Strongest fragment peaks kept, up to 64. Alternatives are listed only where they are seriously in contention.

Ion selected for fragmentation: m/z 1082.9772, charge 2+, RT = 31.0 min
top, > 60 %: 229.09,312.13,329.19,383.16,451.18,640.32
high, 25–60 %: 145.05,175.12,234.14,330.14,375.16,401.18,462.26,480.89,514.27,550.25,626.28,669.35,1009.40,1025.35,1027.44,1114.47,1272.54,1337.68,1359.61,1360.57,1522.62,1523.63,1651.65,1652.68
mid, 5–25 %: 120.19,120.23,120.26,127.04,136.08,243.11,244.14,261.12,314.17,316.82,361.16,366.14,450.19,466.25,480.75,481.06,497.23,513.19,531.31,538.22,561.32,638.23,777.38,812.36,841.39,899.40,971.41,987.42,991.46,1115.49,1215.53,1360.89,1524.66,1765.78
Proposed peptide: NNTALEYSGTSGASGDSSHPGR
Confidence in the match: very high, 99%
Could also be: -
PTMs: none
Theoretical neutral mass: 2163.9417 Da
Precursor error: -0.9 ppm
Explained intensity: 45%
Bond coverage: 15 of 21
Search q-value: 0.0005
Source protein: MAP/microtubule affinity-regulating kinase 3 (par-1, A1ZBL9)
Observed mass: 2163.940 Da
Order taken from the database: E6-Y7, G12-A13, G15-D16, P20-G21
Fragment ions:
  329.19 y(3)
  312.13 b(3)-H2O
  229.09 b(2)
  640.32 y(6)
  383.16 b(4)-H2O
  1359.61 y(15)
  401.18 b(4)
  330.14 b(3)
  1272.54 y(14)
  1027.44 y(11)
  175.12 y(1)
  1114.47 y(12)
  514.27 b(5)
  626.28 b(6)-NH3
  314.17 int ALE
  466.25 y(4)
  136.08 imm Y
  812.36 y(8)
  1215.53 y(13)
  497.23 b(5)-NH3
  899.40 y(9)
  987.42 b(21)-NH3 2+

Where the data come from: Sample species: Drosophila melanogaster. Proteolysis was carried out with trypsin. Peptides were fragmented with HCD and the spectra were recorded on Q Exactive.